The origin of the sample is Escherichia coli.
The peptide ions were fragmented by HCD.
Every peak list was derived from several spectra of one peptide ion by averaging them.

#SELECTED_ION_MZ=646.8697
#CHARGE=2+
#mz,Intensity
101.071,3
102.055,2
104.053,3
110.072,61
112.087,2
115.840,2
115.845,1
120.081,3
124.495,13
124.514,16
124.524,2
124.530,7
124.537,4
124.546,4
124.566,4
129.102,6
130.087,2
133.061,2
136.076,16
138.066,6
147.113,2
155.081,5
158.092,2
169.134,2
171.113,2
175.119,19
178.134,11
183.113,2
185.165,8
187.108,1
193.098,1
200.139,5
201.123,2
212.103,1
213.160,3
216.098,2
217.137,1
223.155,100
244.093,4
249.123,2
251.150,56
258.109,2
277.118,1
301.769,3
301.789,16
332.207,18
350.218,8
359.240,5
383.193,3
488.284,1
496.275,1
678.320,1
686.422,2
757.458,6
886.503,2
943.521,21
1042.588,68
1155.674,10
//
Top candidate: HIVGEAVVEAIR (very high, 99%)
Chemical formula: C57H97N17O17
Monoisotopic mass: 1291.7248 Da
Share of listed intensity explained: 71%
Bond coverage: 9 of 11
Protein match: Argininosuccinate lyase (argH, P11447)
Residues: 386-397
Species: Escherichia coli
Order not shown by the fragments: A10-I11
Explained peaks:
- E immonium, 102.055
- H immonium, 110.072
- R-NH3 immonium, 112.087
- y1-NH3, 158.092
- internal AV, 171.113
- y1, 175.119
- internal IV-CO, 185.165
- internal IV, 213.160
- a2, 223.155
- b2, 251.150
- internal GEA, 258.109
- b3-H2O, 332.207
- b3, 350.218
- y3, 359.240
- y4, 488.284
- y6, 686.422
- y7, 757.458
- y8, 886.503
- y9, 943.521
- y10, 1042.588
- y11, 1155.674